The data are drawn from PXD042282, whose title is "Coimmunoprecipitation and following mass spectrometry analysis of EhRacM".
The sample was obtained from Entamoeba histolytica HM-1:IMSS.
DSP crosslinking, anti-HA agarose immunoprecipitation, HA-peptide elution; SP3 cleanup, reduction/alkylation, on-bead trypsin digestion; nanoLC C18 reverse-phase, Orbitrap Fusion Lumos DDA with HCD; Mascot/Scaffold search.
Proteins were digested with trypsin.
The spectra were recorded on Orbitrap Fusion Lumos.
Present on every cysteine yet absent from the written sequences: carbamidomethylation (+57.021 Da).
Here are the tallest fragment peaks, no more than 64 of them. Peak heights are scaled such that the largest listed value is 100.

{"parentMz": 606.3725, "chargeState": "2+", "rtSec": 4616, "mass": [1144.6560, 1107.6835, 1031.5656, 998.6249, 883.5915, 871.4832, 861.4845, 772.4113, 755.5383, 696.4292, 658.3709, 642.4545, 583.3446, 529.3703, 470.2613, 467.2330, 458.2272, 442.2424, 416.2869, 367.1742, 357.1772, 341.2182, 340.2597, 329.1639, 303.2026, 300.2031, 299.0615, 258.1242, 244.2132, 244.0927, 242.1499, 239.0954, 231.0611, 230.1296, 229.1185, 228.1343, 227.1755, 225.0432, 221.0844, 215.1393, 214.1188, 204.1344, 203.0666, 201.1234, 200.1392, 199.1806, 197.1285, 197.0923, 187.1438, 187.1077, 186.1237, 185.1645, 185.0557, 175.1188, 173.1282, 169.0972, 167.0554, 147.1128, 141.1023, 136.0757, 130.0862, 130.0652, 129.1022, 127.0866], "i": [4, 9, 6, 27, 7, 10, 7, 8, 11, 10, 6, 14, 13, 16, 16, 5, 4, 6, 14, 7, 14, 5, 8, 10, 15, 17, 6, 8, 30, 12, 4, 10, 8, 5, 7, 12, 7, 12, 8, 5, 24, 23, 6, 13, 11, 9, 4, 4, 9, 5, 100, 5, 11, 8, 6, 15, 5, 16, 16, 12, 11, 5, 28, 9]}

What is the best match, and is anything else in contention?
NVDQLILLVGK (prob. 0.99)

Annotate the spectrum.
y1 147.1128
y2 204.1344
y3 303.2026
y4 416.2869
y5 529.3703
y6 642.4545
y7 755.5383
y8 883.5915
y9 998.6249
b2 214.1188
y1-H2O 129.1022
y1-NH3 130.0862
y2-NH3 187.1077
b2-NH3 197.0923
a2 186.1237
LIL internal 340.2597
DQL internal 357.1772
DQLI internal 470.2613

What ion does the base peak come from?
Peak m/z 186.1237 -> a2: the first 2 residues (NV), charge 1+, minus CO.

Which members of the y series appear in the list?
y1, y2, y3, y4, y5, y6, y7, y8 and y9.

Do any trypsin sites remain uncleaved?
No missed cleavages.